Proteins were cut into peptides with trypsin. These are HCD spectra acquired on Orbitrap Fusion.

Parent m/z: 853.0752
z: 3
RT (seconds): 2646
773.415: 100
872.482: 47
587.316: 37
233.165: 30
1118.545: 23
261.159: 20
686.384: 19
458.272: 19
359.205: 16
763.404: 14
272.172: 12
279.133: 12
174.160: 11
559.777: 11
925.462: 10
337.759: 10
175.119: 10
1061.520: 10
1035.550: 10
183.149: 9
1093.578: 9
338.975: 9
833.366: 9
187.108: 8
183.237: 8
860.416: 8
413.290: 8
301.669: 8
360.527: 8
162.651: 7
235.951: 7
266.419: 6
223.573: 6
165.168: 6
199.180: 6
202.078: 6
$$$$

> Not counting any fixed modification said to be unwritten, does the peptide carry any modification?
No reportable modification.

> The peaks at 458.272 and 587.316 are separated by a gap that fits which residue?
The residue mass of glutamate (E) is 129.043, which matches the gap of 129.044.

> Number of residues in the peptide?
Number of residues: 23.

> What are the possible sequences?
LFEPIYDQTDGADGYVSVEVSPR
Conf.: very strong
Next best: none close

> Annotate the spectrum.
y7 = 773.42 | y8 = 872.48 | y5 = 587.32 | a2 = 233.17 | b2 = 261.16 | y6 = 686.38 | y4 = 458.27 | y3 = 359.21 | b6 = 763.40 | y2 = 272.17 | y1 = 175.12 | y9 = 1035.55 | VS internal = 187.11 | b7-H2O = 860.42